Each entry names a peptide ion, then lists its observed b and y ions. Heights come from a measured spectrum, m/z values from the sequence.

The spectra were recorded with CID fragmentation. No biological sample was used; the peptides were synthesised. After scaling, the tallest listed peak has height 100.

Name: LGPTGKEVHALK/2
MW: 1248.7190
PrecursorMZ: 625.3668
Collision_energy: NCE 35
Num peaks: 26
260.197 7 y2
268.166 1 b3
331.234 11 y3
342.190 1 b7++
369.213 3 b4
426.235 3 b5
441.264 8 y8++
460.253 8 b9++
468.293 11 y4
495.772 32 b10++
540.314 100 y10++
552.314 64 b11++
554.330 8 b6
567.361 16 y5
568.825 63 y11++
683.372 6 b7
696.404 14 y6
782.441 11 b8
824.499 7 y7
881.520 23 y8
919.500 29 b9
982.568 6 y9
990.537 24 b10
1079.621 3 y10
1103.621 19 b11
1136.642 1 y11

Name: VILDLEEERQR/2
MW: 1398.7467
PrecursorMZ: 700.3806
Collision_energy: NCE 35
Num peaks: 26
213.160 3 b2
303.178 9 y2
326.244 1 b3
359.186 7 y5++
423.707 4 y6++
441.271 10 b4
459.279 19 y3
480.249 100 y7++
537.762 7 y8++
549.295 3 b9++
554.355 6 b5
588.321 14 y4
594.304 10 y9++
613.325 1 b10++
650.846 4 y10++
683.397 14 b6
717.364 7 y5
812.440 4 b7
846.406 3 y6
941.483 3 b8
959.490 3 y7
1074.517 2 y8
1097.584 7 b9
1187.601 2 y9
1225.642 8 b10
1300.686 1 y10

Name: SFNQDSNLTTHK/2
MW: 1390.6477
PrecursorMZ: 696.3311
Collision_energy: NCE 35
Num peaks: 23
235.108 6 b2
284.172 5 y2
349.151 2 b3
357.201 1 y6++
385.219 11 y3
477.209 7 b4
486.267 24 y4
522.259 8 y9++
579.281 100 y10++
592.236 18 b5
599.351 11 y5
652.815 15 y11++
679.268 88 b6
713.394 11 y6
793.311 6 b7
800.426 49 y7
906.395 10 b8
915.453 58 y8
1007.443 4 b9
1043.512 19 y9
1108.491 4 b10
1157.555 18 y10
1245.549 12 b11

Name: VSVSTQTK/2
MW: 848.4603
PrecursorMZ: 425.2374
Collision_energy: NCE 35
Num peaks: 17
147.113 6 y1
187.108 41 b2
239.137 1 y4++
248.160 2 y2
282.653 3 y5++
286.176 15 b3
332.187 17 y6++
373.208 8 b4
375.703 16 y7++
376.219 16 y3
474.256 4 b5
477.267 15 y4
564.299 78 y5
602.314 3 b6
663.367 100 y6
703.362 7 b7
750.399 28 y7

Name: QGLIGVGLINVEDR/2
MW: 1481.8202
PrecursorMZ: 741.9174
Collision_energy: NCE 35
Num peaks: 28
290.146 5 y2
299.171 17 b3
412.255 9 b4
419.188 8 y3
458.248 1 y8++
469.277 2 b5
507.783 1 y9++
518.257 6 y4
536.293 2 y10++
568.345 10 b6
592.835 4 y11++
625.367 2 b7
632.300 31 y5
649.377 3 y12++
677.888 1 y13++
745.384 4 y6
851.535 8 b9
858.468 11 y7
915.489 100 y8
965.578 2 b10
1014.558 13 y9
1064.646 3 b11
1071.579 59 y10
1184.663 19 y11
1193.689 2 b12
1297.747 1 y12
1308.716 2 b13
1354.769 1 y13

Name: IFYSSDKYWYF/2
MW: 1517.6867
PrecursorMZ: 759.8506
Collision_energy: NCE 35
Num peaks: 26
261.160 10 b2
329.150 42 y2
421.208 1 b7++
424.223 7 b3
461.211 1 y6++
502.740 1 b8++
511.255 4 b4
515.229 8 y3
548.243 2 y8++
595.779 27 b9++
598.287 3 b5
629.774 8 y9++
677.311 84 b10++
678.292 46 y4
703.309 5 y10++
713.314 9 b6
806.387 4 y5
841.409 8 b7
921.414 9 y6
1004.472 24 b8
1008.446 11 y7
1095.478 16 y8
1190.552 100 b9
1258.542 27 y9
1353.615 25 b10
1405.610 1 y10